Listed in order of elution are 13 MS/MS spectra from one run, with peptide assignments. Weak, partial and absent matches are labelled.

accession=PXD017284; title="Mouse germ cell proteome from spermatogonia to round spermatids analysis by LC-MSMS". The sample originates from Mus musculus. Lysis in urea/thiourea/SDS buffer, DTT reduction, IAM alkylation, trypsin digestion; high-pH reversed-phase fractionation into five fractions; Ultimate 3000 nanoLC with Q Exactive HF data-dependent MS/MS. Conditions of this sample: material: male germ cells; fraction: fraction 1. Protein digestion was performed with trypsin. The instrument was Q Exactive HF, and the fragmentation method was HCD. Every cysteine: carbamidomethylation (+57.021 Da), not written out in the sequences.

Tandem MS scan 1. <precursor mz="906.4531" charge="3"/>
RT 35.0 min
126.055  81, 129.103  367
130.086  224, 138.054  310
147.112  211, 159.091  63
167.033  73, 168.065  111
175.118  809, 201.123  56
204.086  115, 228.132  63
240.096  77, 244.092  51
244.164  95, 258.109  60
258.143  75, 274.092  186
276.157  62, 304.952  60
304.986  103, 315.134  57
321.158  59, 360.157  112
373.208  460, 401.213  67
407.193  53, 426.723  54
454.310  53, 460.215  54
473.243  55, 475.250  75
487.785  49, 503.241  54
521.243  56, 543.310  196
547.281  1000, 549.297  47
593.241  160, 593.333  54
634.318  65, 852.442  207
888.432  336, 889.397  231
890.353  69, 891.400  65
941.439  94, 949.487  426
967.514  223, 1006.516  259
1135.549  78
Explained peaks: y1-H2O at 129.103 | y1-NH3 at 130.086 | y1 at 147.112 | y2-H2O at 258.143 | y2 at 276.157 | y6-NH3++ at 321.158 | y3 at 373.208 | PPPD internal at 407.193 | y8++ at 426.723 | y9++ at 475.250 | y5 at 543.310 | y8 at 852.442 | y9 at 949.487 | b9 at 967.514 | y10 at 1006.516 | y11 at 1135.549
Ranked matches:
#1 KHLTTVEGTPGTTEQEGPPPDGLPEK at M+2 (good)

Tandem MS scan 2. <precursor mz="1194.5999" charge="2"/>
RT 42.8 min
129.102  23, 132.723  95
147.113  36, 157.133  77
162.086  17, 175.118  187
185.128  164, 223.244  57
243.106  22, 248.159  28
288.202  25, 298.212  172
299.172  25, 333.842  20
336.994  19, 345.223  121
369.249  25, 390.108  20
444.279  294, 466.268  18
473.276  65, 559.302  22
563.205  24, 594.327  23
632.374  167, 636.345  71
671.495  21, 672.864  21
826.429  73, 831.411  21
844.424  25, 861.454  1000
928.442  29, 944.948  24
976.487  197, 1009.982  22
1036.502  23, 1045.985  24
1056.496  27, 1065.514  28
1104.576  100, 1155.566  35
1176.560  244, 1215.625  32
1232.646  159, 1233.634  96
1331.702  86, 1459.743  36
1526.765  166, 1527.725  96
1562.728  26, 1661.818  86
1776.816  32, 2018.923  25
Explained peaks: a2 at 157.133 | y1 at 175.118 | b2 at 185.128 | NQ internal at 243.106 | y2 at 288.202 | b3 at 298.212 | LAN internal at 299.172 | y3 at 345.223 | b4 at 369.249 | b5-NH3 at 466.268 | y4 at 473.276 | b6-NH3 at 594.327 | y5 at 636.345 | y14++ at 831.411 | y7-NH3 at 844.424 | y7 at 861.454 | b9 at 928.442 | y8 at 976.487 | y17++ at 1009.982 | y18-H2O++ at 1036.502 | b10 at 1056.496 | y9 at 1104.576 | b11 at 1155.566 | y10-NH3 at 1215.625 | y10 at 1232.646 | y11 at 1331.702 | y12 at 1459.743 | y14 at 1661.818 | y17 at 2018.923
Ranked matches:
#1 ALLANQDSDQVQKDPQYQGLR at M+1 (firm)

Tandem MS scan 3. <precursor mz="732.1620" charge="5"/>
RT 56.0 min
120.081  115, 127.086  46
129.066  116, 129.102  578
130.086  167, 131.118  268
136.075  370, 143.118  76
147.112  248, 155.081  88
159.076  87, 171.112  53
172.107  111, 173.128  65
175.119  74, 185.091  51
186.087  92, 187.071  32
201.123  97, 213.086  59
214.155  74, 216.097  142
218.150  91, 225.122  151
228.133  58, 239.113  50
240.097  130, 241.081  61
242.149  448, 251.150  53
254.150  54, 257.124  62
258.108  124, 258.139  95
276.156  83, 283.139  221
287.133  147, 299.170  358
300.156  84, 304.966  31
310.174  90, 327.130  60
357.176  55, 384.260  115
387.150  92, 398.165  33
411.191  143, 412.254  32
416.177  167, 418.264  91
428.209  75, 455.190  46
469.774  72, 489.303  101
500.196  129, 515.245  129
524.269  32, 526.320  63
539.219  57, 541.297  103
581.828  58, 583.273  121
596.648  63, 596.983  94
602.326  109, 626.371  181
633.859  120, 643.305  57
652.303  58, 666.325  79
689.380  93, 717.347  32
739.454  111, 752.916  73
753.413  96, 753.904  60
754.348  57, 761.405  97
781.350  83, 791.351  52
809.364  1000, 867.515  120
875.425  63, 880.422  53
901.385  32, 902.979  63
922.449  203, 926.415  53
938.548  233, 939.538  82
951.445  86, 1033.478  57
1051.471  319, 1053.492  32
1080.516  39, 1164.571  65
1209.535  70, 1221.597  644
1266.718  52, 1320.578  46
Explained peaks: y1-H2O at 129.102 | y1-NH3 at 130.086 | y1 at 147.112 | b2 at 159.076 | y2-NH3 at 201.123 | y2 at 218.150 | GQP internal at 283.139 | b3 at 287.133 | EAV internal at 300.156 | QEV internal at 357.176 | QEE internal at 387.150 | b4-H2O at 398.165 | b4 at 416.177 | y4 at 418.264 | y9++ at 469.774 | y5 at 489.303 | b5 at 515.245 | y10++ at 526.320 | y11-NH3++ at 581.828 | y17+++ at 602.326 | y6 at 626.371 | y12++ at 633.859 | b6 at 643.305 | y13-NH3++ at 689.380 | y7 at 739.454 | y14-H2O++ at 752.916 | y14-NH3++ at 753.413 | b7-H2O at 754.348 | y8 at 867.515 | b8 at 901.385 | y17++ at 902.979 | b17++ at 926.415 | y9 at 938.548 | b10-H2O at 1053.492 | y12 at 1266.718
Ranked matches:
#1 TGQEVQEEAVEIHSEGQPGQQQSQLAQLHASLAK at M+1 (firm)

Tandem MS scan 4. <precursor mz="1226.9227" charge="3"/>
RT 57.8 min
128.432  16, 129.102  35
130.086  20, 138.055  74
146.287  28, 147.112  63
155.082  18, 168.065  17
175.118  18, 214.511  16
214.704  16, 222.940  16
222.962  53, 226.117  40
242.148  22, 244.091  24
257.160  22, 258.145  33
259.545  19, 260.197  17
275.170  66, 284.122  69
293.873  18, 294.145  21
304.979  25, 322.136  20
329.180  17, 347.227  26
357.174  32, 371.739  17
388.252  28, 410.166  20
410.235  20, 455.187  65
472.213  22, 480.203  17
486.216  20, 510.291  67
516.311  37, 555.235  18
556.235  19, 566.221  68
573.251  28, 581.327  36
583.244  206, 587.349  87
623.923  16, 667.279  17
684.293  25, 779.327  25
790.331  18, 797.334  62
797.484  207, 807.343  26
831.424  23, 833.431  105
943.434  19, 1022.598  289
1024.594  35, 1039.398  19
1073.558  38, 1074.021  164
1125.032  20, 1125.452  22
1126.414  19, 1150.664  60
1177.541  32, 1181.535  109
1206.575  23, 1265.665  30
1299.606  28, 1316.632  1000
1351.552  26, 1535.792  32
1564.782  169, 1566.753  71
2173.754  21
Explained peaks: y1-H2O at 129.102 | y1-NH3 at 130.086 | y1 at 147.112 | y2-H2O at 257.160 | y2-NH3 at 258.145 | y2 at 275.170 | y3 at 388.252 | y4 at 516.311 | y5 at 587.349 | y12 at 1566.753
Ranked matches:
#1 THVPM(ox)LQ(deam)VWTADKPHPQEEYLDCLWAQIQK (speculative)
#2 THVPM(ox)LQVWTADKPHPQEEYLDCLWAQIQK at M+1 (speculative)
#3 THVPM(ox)LQVWTADKPHPQ(deam)EEYLDCLWAQIQK (speculative)

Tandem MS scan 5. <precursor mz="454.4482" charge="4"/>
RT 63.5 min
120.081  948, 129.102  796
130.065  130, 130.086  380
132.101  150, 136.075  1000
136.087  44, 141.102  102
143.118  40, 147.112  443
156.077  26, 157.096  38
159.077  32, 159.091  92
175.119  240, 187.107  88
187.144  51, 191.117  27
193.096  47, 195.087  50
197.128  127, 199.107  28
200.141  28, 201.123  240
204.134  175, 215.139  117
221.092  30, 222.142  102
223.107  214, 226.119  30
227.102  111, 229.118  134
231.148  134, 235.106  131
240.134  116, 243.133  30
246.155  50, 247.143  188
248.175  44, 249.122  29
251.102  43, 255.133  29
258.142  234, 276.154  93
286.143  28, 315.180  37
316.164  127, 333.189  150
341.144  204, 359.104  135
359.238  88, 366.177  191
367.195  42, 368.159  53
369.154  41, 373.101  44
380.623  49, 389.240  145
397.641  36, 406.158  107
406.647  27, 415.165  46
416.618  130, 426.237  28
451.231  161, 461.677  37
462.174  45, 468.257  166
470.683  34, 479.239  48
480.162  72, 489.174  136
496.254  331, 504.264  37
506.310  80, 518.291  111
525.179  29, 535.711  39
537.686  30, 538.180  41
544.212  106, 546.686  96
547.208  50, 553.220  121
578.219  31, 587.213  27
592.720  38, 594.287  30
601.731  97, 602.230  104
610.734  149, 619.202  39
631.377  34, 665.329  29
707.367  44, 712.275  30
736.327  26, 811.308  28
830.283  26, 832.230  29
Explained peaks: F immonium at 120.081 | y1-H2O at 129.102 | y1-NH3 at 130.086 | Y immonium at 136.075 | y1 at 147.112 | SA internal at 159.077 | GY-CO internal at 193.096 | DL-CO internal at 201.123 | LE-CO internal at 215.139 | GY internal at 221.092 | DL internal at 229.118 | LE internal at 243.133 | a2 at 248.175 | y2-H2O at 258.142 | y2 at 276.154 | b3-H2O at 315.180 | b3-NH3 at 316.164 | b3 at 333.189 | FGY internal at 368.159 | y3 at 389.240 | y7-H2O++ at 406.158 | y7++ at 415.165 | a4 at 468.257 | y8-H2O++ at 470.683 | b4 at 496.254 | y4 at 504.264 | y9-H2O++ at 544.212 | y9++ at 553.220 | y10-H2O++ at 601.731 | y10-H2O++ M+1 at 602.230 | y10++ at 610.734 | y7-H2O at 811.308
Ranked matches:
#1 KFGYVDFESAEDLEK, carrying a calcium ion in place of two protons (+37.947 Da) at an undetermined site (good)

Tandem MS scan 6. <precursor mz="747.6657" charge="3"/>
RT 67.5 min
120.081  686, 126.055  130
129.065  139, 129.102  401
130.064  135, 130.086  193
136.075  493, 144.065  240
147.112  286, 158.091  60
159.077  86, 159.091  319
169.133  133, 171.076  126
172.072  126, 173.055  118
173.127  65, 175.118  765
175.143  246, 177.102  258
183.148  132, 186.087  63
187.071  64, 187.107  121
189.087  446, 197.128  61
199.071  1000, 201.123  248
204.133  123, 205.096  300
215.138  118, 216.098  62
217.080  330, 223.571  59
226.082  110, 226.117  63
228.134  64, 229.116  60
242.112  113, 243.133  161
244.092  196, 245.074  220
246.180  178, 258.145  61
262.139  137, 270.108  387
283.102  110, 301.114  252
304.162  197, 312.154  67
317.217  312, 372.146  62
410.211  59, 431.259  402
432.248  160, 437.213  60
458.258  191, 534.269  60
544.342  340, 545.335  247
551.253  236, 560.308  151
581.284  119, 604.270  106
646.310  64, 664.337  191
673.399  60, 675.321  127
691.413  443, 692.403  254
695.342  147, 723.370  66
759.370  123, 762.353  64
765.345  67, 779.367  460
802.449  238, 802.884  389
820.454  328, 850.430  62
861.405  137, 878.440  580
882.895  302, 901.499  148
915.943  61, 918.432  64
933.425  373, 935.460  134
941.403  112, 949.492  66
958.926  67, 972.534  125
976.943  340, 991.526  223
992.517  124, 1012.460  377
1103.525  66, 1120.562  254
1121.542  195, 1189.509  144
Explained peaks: y1-NH3 at 158.091 | y1 at 175.118 | a2 at 189.087 | b2-H2O at 199.071 | b2 at 217.080 | b3-H2O at 270.108 | y6++ at 410.211 | y4 at 534.269 | y9++ at 581.284 | y11++ at 695.342 | y12++ at 759.370 | y13++ at 802.884 | y14++ at 882.895 | y15++ at 933.425 | y16++ at 976.943 | y17++ at 1012.460
Ranked matches:
#1 DTASTCSQVENLDRELMDR at M+1 (firm)

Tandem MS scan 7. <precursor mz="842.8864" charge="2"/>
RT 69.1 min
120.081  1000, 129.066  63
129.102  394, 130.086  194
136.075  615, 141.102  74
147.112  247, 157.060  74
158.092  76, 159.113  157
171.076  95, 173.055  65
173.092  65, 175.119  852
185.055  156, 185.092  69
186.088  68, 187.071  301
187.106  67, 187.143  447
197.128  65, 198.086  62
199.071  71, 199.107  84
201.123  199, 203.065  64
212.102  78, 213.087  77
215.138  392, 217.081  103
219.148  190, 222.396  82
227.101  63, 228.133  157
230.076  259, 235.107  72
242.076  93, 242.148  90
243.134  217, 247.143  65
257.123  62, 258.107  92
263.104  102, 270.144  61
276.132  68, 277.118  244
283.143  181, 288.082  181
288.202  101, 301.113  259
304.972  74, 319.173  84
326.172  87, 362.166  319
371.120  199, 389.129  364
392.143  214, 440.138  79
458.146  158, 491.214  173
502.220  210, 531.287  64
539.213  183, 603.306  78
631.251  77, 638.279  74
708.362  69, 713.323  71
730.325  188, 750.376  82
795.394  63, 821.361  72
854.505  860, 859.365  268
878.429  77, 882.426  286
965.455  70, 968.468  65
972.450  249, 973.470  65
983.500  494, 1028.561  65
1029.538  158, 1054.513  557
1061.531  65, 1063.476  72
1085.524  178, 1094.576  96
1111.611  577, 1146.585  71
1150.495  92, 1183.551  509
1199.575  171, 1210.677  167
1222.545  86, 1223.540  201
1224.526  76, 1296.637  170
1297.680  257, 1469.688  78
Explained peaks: y1-NH3 at 158.092 | y1 at 175.119 | b2 at 230.076 | b3 at 301.113 | b7 at 713.323 | y6 at 730.325 | y7 at 859.365 | y8 at 972.450 | y9 at 1085.524 | y10 at 1199.575
Ranked matches:
#1 (carb)-GEAGQNLLETMAHDR (tentative)

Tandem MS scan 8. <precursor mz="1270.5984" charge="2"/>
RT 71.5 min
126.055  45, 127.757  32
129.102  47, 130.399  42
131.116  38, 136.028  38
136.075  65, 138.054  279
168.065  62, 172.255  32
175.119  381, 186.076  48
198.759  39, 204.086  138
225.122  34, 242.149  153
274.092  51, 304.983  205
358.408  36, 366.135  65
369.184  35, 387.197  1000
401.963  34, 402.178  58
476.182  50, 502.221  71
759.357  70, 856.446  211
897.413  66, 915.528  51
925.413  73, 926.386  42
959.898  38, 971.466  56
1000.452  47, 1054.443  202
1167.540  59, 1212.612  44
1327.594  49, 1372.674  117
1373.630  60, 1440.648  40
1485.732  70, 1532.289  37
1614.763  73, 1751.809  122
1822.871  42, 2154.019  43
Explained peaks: y1 at 175.119 | b2-NH3 at 225.122 | b2 at 242.149 | y3-H2O at 369.184 | y3 at 387.197 | b3 at 402.178 | CSLD internal at 476.182 | y4 at 502.221 | y7 at 856.446 | a8 at 897.413 | b8 at 925.413 | y8 at 971.466 | b9 at 1054.443 | b10 at 1167.540 | y10 at 1212.612 | b11 at 1327.594 | b12 at 1440.648 | y12 at 1485.732 | y13 at 1614.763 | y14 at 1751.809 | y15 at 1822.871
Ranked matches:
#1 LQCSLDAHEICLQDIQLDPDR at M+1 (firm)

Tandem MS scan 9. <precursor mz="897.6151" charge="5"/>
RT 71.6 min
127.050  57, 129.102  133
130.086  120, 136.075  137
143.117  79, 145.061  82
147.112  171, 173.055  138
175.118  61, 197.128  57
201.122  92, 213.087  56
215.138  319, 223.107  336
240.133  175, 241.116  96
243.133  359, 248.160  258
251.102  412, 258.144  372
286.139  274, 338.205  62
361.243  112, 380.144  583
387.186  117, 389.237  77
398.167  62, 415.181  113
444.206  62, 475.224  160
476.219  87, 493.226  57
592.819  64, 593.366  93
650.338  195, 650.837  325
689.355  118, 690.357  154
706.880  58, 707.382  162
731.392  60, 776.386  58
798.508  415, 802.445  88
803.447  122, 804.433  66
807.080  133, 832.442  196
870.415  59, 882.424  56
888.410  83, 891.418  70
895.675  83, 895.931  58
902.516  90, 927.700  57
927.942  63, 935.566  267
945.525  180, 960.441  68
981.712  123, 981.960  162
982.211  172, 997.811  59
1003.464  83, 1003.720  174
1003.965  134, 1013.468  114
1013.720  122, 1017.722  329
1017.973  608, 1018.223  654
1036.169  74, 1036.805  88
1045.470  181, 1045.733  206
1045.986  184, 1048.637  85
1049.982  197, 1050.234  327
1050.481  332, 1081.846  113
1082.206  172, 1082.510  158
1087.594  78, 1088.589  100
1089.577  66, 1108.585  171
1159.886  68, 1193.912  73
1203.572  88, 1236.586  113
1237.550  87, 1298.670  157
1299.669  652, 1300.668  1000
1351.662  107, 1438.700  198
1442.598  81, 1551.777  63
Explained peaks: y1-H2O at 129.102 | y1-NH3 at 130.086 | Y immonium at 136.075 | a2 at 145.061 | y1 at 147.112 | b2 at 173.055 | y2 at 248.160 | a3 at 258.144 | b3 at 286.139 | y3 at 361.243 | a4 at 387.186 | b4 at 415.181 | y8 at 798.508 | y21+++ at 807.080 | y9 at 935.566 | y27+++ at 1036.169 | y30+++ at 1159.886 | y32+++ at 1236.586
Ranked matches:
#1 N(deam)GLEGSSEETSFHDESLQDDREEIENNAYHIHPAGIVLTK at M+2 (good)

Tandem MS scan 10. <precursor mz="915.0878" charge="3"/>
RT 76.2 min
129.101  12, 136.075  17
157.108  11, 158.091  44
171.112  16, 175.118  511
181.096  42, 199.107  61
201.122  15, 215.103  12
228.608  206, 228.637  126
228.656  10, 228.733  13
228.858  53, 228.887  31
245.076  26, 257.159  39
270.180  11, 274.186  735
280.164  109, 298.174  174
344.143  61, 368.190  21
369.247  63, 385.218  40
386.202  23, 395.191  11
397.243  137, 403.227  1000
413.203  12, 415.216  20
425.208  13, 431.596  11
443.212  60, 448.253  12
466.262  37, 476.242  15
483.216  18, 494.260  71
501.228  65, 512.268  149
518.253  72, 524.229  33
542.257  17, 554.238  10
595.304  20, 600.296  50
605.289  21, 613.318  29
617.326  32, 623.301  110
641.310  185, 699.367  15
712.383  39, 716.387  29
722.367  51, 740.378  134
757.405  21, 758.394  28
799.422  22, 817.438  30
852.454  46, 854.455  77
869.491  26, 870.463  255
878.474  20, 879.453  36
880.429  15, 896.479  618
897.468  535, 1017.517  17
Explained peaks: -
Ranked matches: unidentified

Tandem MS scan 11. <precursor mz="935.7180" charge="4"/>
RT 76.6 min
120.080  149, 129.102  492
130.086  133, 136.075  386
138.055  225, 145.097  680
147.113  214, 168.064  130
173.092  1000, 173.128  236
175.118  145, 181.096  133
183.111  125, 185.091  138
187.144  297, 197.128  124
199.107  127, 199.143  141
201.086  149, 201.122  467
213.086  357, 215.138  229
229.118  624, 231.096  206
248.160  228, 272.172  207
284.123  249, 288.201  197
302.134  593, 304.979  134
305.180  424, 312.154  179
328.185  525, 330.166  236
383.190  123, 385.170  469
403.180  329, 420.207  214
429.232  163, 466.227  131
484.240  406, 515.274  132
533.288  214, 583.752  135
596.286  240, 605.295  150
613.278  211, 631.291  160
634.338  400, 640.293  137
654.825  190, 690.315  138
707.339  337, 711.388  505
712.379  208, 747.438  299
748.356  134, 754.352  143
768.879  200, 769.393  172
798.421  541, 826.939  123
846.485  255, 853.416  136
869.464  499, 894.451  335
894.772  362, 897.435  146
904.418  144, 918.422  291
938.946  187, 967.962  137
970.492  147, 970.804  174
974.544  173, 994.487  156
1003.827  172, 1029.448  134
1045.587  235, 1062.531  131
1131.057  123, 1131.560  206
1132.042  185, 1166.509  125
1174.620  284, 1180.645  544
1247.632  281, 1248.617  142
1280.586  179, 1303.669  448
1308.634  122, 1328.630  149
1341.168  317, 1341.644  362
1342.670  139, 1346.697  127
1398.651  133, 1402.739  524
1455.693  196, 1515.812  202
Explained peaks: y1-H2O at 129.102 | y1-NH3 at 130.086 | a2 at 145.097 | y1 at 147.113 | b2 at 173.092 | y2 at 248.160 | b3-H2O at 284.123 | b3 at 302.134 | y3 at 305.180 | ETV-H2O internal at 312.154 | VEV internal at 328.185 | ETV internal at 330.166 | b4-H2O at 385.170 | b4 at 403.180 | y4 at 420.207 | TVEV internal at 429.232 | b5-H2O at 484.240 | y5-H2O at 515.274 | y5 at 533.288 | b6-H2O at 613.278 | b6 at 631.291 | y6 at 634.338 | y7 at 747.438 | y15++ at 826.939 | y8 at 846.485 | y25+++ at 894.451 | y27+++ at 970.492 | y9 at 974.544 | y10 at 1045.587 | y20++ at 1062.531 | y21++ at 1131.057 | y21++ M+1 at 1131.560 | y11 at 1174.620 | y12 at 1303.669 | y25++ at 1341.168 | y26++ at 1398.651 | y13 at 1402.739 | y14 at 1515.812
Ranked matches:
#1 TAETVEVVIDPDAHHAEAEAHLVEEAQVITLDGTK at M+2 (firm)

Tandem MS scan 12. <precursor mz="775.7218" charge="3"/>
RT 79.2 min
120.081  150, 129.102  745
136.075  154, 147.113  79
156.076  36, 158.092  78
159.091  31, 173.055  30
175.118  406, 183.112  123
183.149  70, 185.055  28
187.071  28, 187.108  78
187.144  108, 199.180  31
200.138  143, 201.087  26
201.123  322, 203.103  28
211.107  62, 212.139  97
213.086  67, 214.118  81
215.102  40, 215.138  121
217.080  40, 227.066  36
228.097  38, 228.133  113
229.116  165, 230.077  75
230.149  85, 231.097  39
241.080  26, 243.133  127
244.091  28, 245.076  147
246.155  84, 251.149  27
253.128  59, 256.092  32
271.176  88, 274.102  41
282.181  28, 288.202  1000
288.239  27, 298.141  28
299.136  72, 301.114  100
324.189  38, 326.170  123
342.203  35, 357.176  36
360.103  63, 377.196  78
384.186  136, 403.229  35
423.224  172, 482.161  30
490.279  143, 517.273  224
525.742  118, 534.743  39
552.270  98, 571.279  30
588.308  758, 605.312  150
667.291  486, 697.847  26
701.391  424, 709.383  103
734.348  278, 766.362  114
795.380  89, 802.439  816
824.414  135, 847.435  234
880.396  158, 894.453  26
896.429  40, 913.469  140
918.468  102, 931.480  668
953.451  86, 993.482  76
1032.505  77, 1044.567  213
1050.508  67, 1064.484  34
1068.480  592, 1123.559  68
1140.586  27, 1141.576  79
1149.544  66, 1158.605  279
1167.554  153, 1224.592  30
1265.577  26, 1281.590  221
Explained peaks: y1-NH3 at 158.092 | b2 at 173.055 | y1 at 175.118 | DV-CO internal at 187.108 | TI-CO internal at 187.144 | NL-CO internal at 200.138 | LD-CO internal at 201.123 | ET-CO internal at 203.103 | TK-H2O internal at 212.139 | ET-H2O internal at 213.086 | VN internal at 214.118 | DV internal at 215.102 | TI internal at 215.138 | DE-CO internal at 217.080 | DE-H2O internal at 227.066 | NL internal at 228.133 | LD internal at 229.116 | ND internal at 230.077 | TK internal at 230.149 | ET internal at 231.097 | LE internal at 243.133 | DE internal at 245.076 | b3-H2O at 256.092 | y2-NH3 at 271.176 | b3 at 274.102 | y2 at 288.202 | AND internal at 301.114 | PLD internal at 326.170 | NLE internal at 357.176 | DED internal at 360.103 | b4-H2O at 384.186 | y3 at 403.229 | PPLD internal at 423.224 | y4 at 517.273 | b10-H2O++ at 525.742 | b10++ at 534.743 | y5-NH3 at 571.279 | y5 at 588.308 | PPLDED internal at 667.291 | b13++ at 697.847 | y6 at 701.391 | b7 at 709.383 | y7 at 802.439 | b8 at 824.414 | b17-NH3++ at 896.429 | y8-H2O at 913.469 | y8 at 931.480 | b9 at 953.451 | y9 at 1044.567 | b10 at 1068.480 | y10-H2O at 1140.586 | y10-NH3 at 1141.576 | b11-H2O at 1149.544 | y10 at 1158.605 | b11 at 1167.554 | b12 at 1281.590
Ranked matches:
#1 N(deam)GTKPPLDEDVNLETIANDLR (firm)

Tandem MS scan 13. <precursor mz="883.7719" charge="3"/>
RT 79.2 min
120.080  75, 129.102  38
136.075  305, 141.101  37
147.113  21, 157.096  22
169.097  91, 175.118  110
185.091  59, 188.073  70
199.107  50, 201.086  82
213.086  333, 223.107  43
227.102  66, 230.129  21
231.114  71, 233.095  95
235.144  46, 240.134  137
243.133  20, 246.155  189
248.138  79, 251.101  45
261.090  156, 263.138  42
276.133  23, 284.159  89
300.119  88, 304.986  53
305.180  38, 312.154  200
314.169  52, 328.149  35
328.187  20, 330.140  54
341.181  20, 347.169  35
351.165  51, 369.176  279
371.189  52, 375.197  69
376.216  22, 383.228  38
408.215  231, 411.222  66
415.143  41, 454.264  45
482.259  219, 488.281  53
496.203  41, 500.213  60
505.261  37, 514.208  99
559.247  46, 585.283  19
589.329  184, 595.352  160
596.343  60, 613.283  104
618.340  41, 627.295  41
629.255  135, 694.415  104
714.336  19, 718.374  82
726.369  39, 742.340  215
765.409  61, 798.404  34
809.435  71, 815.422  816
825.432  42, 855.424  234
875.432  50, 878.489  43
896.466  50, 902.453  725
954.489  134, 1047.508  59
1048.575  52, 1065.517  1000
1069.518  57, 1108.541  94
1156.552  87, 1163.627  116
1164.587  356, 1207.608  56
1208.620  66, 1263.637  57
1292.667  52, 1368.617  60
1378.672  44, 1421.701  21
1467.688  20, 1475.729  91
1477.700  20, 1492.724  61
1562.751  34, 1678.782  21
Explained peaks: Y immonium at 136.075 | PA-CO internal at 141.101 | SP-CO internal at 157.096 | PA internal at 169.097 | y1 at 175.118 | SP internal at 185.091 | EP-CO internal at 199.107 | AE internal at 201.086 | YS-CO internal at 223.107 | EP internal at 227.102 | a2 at 233.095 | VY-CO internal at 235.144 | PAA internal at 240.134 | EI internal at 243.133 | y2 at 246.155 | YS internal at 251.101 | b2 at 261.090 | VY internal at 263.138 | AEI internal at 314.169 | P(ox)DV internal at 328.149 | LVD internal at 328.187 | EPAA internal at 369.176 | y3 at 375.197 | y7++ at 408.215 | PAAEI internal at 482.259 | y4 at 488.281 | b5 at 500.213 | y5 at 589.329 | b6 at 629.255 | y6 at 718.374 | b7 at 742.340 | y7 at 815.422 | b8 at 855.424 | y8 at 902.453 | b9 at 954.489 | y9-H2O at 1047.508 | y9 at 1065.517 | b10 at 1069.518 | b11 at 1156.552 | y10 at 1164.587 | y12 at 1378.672
Ranked matches:
#1 MEPAAEILVDSP(ox)DVVYSPETIEAR at M+2 (good)